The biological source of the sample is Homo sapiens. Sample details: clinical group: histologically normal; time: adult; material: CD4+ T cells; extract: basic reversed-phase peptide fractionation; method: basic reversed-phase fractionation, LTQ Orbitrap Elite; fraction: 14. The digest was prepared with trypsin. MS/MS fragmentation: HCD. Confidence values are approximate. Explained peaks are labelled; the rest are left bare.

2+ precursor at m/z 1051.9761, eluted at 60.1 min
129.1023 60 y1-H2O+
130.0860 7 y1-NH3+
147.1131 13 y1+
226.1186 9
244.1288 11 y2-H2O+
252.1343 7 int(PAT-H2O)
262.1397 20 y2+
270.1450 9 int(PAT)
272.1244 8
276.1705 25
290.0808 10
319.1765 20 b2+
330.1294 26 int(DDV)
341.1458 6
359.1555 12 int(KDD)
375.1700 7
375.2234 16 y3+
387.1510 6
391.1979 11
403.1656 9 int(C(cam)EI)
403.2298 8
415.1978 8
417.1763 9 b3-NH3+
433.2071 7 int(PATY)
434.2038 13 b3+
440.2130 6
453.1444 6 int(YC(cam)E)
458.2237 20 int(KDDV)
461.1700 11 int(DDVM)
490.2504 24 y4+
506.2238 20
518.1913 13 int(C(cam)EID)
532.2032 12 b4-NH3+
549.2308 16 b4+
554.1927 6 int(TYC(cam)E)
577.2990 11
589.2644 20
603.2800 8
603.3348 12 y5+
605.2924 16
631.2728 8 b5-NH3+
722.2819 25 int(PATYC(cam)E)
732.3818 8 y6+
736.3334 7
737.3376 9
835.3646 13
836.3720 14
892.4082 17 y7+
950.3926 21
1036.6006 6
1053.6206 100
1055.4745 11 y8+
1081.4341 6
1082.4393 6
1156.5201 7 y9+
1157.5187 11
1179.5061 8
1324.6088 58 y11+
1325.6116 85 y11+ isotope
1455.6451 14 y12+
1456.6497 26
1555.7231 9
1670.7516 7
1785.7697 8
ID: (carb)-FKDDVMPATYC(cam)EIDLDK (almost certain)
Mass error: +1.9 ppm
Matched intensity: 58%
Bonds covered: 14 of 16
Protein match: Transmembrane 9 superfamily member 3 (TM9SF3, Q9HD45)
Residues: 98-114
Residues whose order the peaks leave open: F1-K2, P7-A8